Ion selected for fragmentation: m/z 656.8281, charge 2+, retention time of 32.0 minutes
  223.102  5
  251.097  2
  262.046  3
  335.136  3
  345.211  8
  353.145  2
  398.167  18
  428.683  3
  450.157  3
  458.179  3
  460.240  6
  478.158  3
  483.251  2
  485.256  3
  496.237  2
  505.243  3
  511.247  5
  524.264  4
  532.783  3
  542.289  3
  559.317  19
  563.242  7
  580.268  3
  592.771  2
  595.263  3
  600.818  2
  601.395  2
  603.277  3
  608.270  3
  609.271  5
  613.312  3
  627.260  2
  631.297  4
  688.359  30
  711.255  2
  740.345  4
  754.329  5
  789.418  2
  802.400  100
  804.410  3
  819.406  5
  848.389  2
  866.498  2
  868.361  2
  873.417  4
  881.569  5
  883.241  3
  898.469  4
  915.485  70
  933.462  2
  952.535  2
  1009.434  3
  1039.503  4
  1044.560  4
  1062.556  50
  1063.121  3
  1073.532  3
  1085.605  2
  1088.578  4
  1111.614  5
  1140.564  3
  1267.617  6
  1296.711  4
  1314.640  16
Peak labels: y5 559.317, y6 688.359, y7 802.400, y8 915.485, y9 1062.556, y10(2+) 613.312, b3 398.167, b4 511.247, b6 754.329, y5-NH3 542.289, b5-NH3 608.270
First choice: SYFLNEVDGLR
Conf.: 99%
Modified residues: none
Elemental formula: C59H89N15O19
Error: -3.2 ppm
Intensity explained: 61%
Bonds covered: 6 of 10
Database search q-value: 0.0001
From protein: AAA+ ATPase domain-containing protein (PDIGIT_LOCUS9152, A0A9W4UJY3)
Position in protein: 314-324

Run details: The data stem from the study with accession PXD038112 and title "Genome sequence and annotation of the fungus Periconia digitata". Material from Periconia digitata was analysed. Sample details: strain: Y3 (CNCM I-4278); material: mycelium. Proteins were digested with trypsin. The instrument used was timsTOF Pro.